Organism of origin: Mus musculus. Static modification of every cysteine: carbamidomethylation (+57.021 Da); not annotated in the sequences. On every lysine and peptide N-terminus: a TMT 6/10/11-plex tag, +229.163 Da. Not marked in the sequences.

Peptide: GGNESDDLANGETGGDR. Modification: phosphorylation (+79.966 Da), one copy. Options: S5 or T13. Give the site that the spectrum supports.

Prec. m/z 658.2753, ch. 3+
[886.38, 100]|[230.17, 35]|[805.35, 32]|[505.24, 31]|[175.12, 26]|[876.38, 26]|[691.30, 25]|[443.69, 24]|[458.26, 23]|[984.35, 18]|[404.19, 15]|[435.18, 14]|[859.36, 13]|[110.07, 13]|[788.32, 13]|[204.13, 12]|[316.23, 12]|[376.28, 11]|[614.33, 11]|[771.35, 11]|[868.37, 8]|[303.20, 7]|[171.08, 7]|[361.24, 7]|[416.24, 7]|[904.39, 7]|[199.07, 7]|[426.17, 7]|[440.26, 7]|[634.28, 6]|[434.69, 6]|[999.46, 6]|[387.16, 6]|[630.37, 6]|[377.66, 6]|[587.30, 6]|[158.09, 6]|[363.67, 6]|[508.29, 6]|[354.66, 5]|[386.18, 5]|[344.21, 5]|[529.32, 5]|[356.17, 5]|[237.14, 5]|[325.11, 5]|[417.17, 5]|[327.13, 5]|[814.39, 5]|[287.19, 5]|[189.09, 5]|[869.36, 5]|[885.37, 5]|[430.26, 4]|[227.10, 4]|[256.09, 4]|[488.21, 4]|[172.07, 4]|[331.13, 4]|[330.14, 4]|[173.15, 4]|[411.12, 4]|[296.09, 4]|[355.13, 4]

The ion evidence from y5 at 505.24, y8 at 805.35 and y9 at 876.38 matches a modified S5 and not a modification on T13. Site = S5; peptide = GGNES[Phospho]DDLANGETGGDR.

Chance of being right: 99%
Annotation:
| m/z | ion |
|---|---|
| 886.38 | b7-H3PO4 |
| 230.17 | intact tag |
| 805.35 | y8 |
| 505.24 | y5 |
| 175.12 | y1 |
| 876.38 | y9 |
| 691.30 | y7 |
| 458.26 | b3 |
| 984.35 | b7 |
| 404.19 | y4 |
| 859.36 | y9-NH3 |
| 788.32 | y8-NH3 |
| 771.35 | b6-H3PO4 |
| 634.28 | y6 |
| 999.46 | b8-H3PO4 |
| 387.16 | y4-NH3 |
| 587.30 | b4 |
| 158.09 | y1-NH3 |
| 386.18 | y4-H2O |
| 344.21 | b2 |
| 287.19 | b1 |
| 430.26 | a3 |
| 488.21 | y5-NH3 |
| 172.07 | internal-GN |
| 331.13 | internal-TGGD |
| 330.14 | y3-NH3 |